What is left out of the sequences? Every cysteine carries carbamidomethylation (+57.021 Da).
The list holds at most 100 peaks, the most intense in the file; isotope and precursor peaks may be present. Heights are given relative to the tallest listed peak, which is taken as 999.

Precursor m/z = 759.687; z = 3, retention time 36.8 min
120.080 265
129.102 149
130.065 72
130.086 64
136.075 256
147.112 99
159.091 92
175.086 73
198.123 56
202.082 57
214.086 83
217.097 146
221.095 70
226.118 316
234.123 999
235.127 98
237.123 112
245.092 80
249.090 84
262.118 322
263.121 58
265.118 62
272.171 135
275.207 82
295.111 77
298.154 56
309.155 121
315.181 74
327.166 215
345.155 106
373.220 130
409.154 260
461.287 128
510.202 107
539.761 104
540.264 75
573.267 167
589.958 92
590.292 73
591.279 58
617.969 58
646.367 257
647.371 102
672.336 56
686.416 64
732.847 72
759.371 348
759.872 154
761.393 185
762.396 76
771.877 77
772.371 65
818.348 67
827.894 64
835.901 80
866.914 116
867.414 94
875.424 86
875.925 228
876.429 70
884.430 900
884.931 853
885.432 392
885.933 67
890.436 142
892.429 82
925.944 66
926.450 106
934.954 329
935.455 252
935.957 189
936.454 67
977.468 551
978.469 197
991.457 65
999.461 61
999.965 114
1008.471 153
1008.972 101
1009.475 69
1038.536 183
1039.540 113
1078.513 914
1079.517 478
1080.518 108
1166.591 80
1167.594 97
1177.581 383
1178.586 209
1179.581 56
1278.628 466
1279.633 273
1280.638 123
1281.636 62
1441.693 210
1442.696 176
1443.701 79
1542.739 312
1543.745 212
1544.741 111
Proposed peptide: NFM(ox)TPQTYTVTSEDGQWKK (0.99)
Chemical formula: C100H149N25O34S
Explained intensity: 84%
Backbone bonds with an ion: 16 of 18
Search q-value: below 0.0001
Measured neutral mass: 2276.039 Da
Explained peaks: 120.080 immonium F, 129.102 y1-H2O, 130.086 y1-NH3, 136.075 immonium Y, 147.112 y1, 159.091 immonium W, 198.123 PQ-CO internal, 221.095 M(ox)T-CO internal, 226.118 PQ internal, 234.123 a2, 235.127 a2 isotope, 237.123 TY-CO internal, 245.092 b2-NH3, 249.090 M(ox)T internal, 262.118 b2, 263.121 b2 isotope, 265.118 TY internal, 275.207 y2, 295.111 FM(ox) internal, 309.155 TPQ-H2O internal, 315.181 WK internal, 327.166 TPQ internal, 345.155 b3-CH4SO, 409.154 b3, 461.287 y3, 510.202 b4, 539.761 y9++, 540.264 y9++ isotope, 591.279 PQTYT internal, 646.367 y5, 647.371 y5 isotope, 761.393 y6, 762.396 y6 isotope, 771.877 y13++, 818.348 b7-H2O, 835.901 y14++, 875.424 y15-H2O++, 875.925 y15-NH3++, 876.429 y15-NH3++ isotope, 884.430 y15++, 884.931 y15++ isotope, 885.432 y15++ 2nd isotope, 885.933 y15++ 3rd isotope, 890.436 y7, 925.944 y16-H2O++, 926.450 y16-H2O++ isotope, 934.954 y16++, 935.455 y16++ isotope, 935.957 y16++ 2nd isotope, 936.454 y16++ 3rd isotope, 977.468 y8, 978.469 y8 isotope, 999.461 y17-H2O++, 999.965 y17-NH3++, 1008.471 y17++, 1008.972 y17++ isotope, 1009.475 y17++ 2nd isotope, 1078.513 y9, 1079.517 y9 isotope, 1080.518 y9 2nd isotope, 1177.581 y10, 1178.586 y10 isotope, 1179.581 y10 2nd isotope, 1278.628 y11, 1279.633 y11 isotope, 1280.638 y11 2nd isotope, 1281.636 y11 3rd isotope, 1441.693 y12, 1442.696 y12 isotope, 1443.701 y12 2nd isotope, 1542.739 y13, 1543.745 y13 isotope, 1544.741 y13 2nd isotope

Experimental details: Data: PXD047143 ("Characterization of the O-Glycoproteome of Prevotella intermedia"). The sample comes from Prevotella intermedia ATCC 25611 = DSM 20706. Sample details: strain: ATCC 25611. Peptides were generated by digestion with trypsin. Run on Orbitrap Fusion Lumos.